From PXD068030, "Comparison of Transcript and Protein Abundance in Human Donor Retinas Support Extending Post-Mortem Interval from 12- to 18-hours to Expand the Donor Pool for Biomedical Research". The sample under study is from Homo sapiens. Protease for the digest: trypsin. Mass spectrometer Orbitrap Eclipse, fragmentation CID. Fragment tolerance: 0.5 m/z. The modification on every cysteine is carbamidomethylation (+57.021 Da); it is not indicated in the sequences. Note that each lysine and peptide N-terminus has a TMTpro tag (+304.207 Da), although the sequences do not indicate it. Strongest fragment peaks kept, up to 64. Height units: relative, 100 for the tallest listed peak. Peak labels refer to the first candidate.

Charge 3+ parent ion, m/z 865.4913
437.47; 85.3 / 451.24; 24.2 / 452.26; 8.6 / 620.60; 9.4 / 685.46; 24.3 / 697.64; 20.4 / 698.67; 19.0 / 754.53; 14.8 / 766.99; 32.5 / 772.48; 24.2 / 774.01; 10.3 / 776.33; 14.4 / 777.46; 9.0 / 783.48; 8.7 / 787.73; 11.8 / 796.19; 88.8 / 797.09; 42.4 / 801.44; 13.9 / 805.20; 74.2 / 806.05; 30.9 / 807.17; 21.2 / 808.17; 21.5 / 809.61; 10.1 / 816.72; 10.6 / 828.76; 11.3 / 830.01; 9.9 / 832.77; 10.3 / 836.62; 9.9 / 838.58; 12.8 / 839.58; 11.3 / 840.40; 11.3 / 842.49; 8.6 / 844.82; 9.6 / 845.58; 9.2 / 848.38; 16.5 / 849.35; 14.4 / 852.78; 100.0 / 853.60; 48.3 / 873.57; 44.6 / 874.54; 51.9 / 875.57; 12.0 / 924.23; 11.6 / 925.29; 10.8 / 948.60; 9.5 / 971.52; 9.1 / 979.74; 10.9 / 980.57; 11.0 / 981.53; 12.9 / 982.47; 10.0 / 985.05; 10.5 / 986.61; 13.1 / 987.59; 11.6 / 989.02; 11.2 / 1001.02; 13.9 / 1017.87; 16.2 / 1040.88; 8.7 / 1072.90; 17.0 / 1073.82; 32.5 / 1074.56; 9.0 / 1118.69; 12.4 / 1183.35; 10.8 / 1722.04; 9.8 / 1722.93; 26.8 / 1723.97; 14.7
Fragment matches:
y(1) 451.24
y(4) 776.33
y(5) 873.57
y(5)++ 437.47
y(6) 986.61
y(16)++ 1073.82
b(10)++ 697.64
b(11)++ 754.53
b(12)++ 805.20
b(13) 1722.04
b(17)++ 1072.90
b(12)-H2O++ 796.19
y(1) M+1 452.26
y(4) M+1 777.46
Candidates:
1. SGLVVEEDLFNTLPPEVK: 0.90
Modified residues: only the fixed ones
Molecular formula: C106[13C]14H194N22[15N]4O36
Precursor error: +0.8 ppm
Intensity explained: 34%
Bonds covered: 7 of 17
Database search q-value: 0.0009
Protein's organism: Homo sapiens
Residues whose order the peaks leave open: S1-G2, L3-F10, P15-V17